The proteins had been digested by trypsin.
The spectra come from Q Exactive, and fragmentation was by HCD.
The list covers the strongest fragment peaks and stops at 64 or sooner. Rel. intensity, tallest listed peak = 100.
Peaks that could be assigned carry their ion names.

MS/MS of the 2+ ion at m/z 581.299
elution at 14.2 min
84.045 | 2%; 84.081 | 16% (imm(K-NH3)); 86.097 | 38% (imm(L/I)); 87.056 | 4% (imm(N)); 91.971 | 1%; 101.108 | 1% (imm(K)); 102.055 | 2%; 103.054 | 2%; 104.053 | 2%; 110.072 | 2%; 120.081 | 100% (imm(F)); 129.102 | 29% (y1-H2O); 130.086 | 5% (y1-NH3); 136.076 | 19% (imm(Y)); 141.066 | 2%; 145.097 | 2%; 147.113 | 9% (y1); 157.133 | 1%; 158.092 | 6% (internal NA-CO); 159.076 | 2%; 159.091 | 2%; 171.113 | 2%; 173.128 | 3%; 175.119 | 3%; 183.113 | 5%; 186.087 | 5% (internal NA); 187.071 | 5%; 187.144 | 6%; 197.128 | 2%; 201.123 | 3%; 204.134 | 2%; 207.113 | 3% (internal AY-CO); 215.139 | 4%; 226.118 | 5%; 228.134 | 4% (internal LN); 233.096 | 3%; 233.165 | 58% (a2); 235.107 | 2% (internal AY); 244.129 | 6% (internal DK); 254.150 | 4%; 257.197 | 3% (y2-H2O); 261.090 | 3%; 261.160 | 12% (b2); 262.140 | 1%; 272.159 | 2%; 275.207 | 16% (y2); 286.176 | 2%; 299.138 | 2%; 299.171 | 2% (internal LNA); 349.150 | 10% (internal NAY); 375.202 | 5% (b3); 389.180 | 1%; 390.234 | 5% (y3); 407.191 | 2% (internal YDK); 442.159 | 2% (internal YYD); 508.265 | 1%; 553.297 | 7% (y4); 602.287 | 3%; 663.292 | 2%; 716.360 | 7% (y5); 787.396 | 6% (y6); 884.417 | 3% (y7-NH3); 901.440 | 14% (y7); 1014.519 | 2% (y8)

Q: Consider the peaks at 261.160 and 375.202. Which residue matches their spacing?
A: The residue matching the gap of 114.042 is asparagine (N), residue mass 114.043.

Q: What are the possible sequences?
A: FLNAYYDKK
How sure: very likely, 90%

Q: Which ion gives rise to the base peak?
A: That's imm(F) at m/z 120.081, in other words the immonium ion of phenylalanine.

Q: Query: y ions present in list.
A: y1, y2, y3, y4, y5, y6, y7 and y8.

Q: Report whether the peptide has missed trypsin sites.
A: The enzyme failed to cut after K8, giving a count of 1.